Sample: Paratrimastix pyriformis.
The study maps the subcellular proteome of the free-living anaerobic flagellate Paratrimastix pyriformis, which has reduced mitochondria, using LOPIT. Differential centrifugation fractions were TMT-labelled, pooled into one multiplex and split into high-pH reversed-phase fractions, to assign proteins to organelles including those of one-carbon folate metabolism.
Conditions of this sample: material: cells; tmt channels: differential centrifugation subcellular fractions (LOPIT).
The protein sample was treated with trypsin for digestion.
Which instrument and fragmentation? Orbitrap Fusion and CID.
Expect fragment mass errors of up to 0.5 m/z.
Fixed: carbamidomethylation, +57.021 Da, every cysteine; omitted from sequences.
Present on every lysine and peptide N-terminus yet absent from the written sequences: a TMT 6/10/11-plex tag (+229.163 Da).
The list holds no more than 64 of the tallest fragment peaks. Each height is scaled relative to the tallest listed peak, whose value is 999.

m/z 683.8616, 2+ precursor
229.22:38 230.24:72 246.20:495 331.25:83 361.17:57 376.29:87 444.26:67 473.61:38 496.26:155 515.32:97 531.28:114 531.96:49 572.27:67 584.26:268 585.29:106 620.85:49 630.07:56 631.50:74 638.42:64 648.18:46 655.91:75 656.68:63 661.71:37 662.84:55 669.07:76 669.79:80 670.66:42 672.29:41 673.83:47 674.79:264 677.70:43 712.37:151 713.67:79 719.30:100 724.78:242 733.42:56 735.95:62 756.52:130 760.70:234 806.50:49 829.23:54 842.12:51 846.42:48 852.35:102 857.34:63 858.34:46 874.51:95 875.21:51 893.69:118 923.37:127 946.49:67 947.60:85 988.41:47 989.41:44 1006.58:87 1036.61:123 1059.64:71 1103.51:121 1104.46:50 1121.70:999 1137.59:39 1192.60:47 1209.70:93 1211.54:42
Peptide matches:
* TLAGFSAEDAR	99%
Modifications: only the fixed ones; Elemental formula: C56[13C]4H96N15[15N]O20; Precursor mass error: -0.4 ppm; Share of listed intensity explained: 46%; Bond coverage: 9 of 10; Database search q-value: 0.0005; Protein: Uncharacterized protein (PAPYR_6005, A0ABQ8UGD1); Residues whose order the peaks leave open: A7-E8
Peaks accounted for:
229.22 38 y2-NH3
230.24 72 none
246.20 495 y2
331.25 83 b1
361.17 57 y3
376.29 87 none
444.26 67 b2
473.61 38 none
496.26 155 none
515.32 97 b3
531.28 114 none
531.96 49 none
572.27 67 b4
584.26 268 none
585.29 106 none
620.85 49 none
630.07 56 none
631.50 74 none
638.42 64 none
648.18 46 y6
655.91 75 none
656.68 63 none
661.71 37 none
662.84 55 none
669.07 76 none
669.79 80 none
670.66 42 none
672.29 41 none
673.83 47 none
674.79 264 prec-H2O^2+
677.70 43 none
712.37 151 none
713.67 79 none
719.30 100 b5
724.78 242 none
733.42 56 none
735.95 62 none
756.52 130 none
760.70 234 none
806.50 49 b6
829.23 54 none
842.12 51 none
846.42 48 none
852.35 102 y8
857.34 63 none
858.34 46 none
874.51 95 none
875.21 51 none
893.69 118 none
923.37 127 y9
946.49 67 none
947.60 85 none
988.41 47 b8-H2O
989.41 44 none
1006.58 87 b8
1036.61 123 y10
1059.64 71 none
1103.51 121 b9-H2O
1104.46 50 b9-H2O iso1
1121.70 999 b9
1137.59 39 none
1192.60 47 b10
1209.70 93 none
1211.54 42 none